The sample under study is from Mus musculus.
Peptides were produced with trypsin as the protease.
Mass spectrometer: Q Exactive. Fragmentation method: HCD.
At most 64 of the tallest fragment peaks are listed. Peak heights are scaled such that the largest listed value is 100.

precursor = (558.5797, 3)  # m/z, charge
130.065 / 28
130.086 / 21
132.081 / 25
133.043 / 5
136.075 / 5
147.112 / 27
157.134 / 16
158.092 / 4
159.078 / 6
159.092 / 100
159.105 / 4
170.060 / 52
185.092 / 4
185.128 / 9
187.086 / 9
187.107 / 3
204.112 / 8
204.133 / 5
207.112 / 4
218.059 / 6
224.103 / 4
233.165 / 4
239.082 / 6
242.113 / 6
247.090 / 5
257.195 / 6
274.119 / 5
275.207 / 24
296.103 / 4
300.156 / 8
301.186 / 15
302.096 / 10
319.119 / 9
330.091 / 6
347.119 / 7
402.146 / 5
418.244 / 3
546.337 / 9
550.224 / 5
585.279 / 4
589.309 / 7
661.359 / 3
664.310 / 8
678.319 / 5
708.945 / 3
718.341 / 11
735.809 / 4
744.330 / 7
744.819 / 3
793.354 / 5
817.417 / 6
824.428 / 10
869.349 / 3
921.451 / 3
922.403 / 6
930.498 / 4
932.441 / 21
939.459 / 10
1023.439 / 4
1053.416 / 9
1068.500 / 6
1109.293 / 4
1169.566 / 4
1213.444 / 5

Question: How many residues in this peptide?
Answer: Peptide length = 13 residues.

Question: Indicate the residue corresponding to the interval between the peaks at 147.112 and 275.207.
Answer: The difference is 128.095, which corresponds to lysine (K), residue mass 128.095.

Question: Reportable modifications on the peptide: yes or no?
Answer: Yes. To report: carbamidomethylation on C2.

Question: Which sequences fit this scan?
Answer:
1. WC(+57.02)GTTEDYDRDKK (very strong, 99%)

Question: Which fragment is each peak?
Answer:
- y1, 147.112
- y2, 275.207
- y4, 546.337
- y5, 661.359
- y6, 824.428
- y7, 939.459
- y8, 1068.500
- y9, 1169.566
- y9++, 585.279
- y11++, 664.310
- y12++, 744.330
- b2, 347.119
- y1-NH3, 130.086
- y2-H2O, 257.195
- y3-NH3++, 187.107
- y7-H2O, 921.451
- y12-NH3++, 735.809
- a2, 319.119
- GT internal, 159.078
- C(+57.02)G internal, 218.059
- DYDR internal, 550.224
- immonium C(cam), 133.043
- immonium Y, 136.075
- immonium W, 159.092